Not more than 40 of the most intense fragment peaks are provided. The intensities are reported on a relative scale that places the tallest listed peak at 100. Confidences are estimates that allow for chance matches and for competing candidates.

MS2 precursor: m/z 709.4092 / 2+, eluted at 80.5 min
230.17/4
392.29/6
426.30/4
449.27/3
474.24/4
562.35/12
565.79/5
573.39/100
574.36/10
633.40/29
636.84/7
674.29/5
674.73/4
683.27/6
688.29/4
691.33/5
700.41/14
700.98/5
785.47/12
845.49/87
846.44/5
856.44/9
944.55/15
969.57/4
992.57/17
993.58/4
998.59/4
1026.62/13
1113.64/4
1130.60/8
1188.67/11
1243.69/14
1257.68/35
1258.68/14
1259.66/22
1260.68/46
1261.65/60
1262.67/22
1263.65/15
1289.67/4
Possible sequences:
  [TMTpro]-SGLAPDVWLR (prob. 99%)
PTMs: a TMTpro tag on the N-terminus
Calculated mass: 1416.8050 Da
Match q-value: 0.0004
Source protein: Siderophore synthetase component, ligase (KY5_5929, A0A291QHF0)
Organism: Streptomyces formicae
Order not shown by the fragments: none
Peaks accounted for: 392.29 -> b1, 449.27 -> b2, 474.24 -> y3, 562.35 -> b3, 573.39 -> y4, 574.36 -> y4+i, 633.40 -> b4, 688.29 -> y5, 700.41 -> precursor-H2O^2, 785.47 -> y6, 845.49 -> b6, 846.44 -> b6+i, 856.44 -> y7, 944.55 -> b7, 969.57 -> y8, 1026.62 -> y9, 1113.64 -> b8-NH3, 1130.60 -> b8, 1243.69 -> b9

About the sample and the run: The analysed material came from Streptomyces formicae. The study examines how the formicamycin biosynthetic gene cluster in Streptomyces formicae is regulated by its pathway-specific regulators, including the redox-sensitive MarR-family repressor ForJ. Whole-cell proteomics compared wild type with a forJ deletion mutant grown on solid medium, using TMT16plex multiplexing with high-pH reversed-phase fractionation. Experimental condition: material: whole-cell biomass; medium: SFM agar; time: 5 days growth. Digested with trypsin. The measurements used Orbitrap Eclipse as the mass spectrometer and CID for fragmentation. MS2 resolution: low (0.5 m/z tolerance).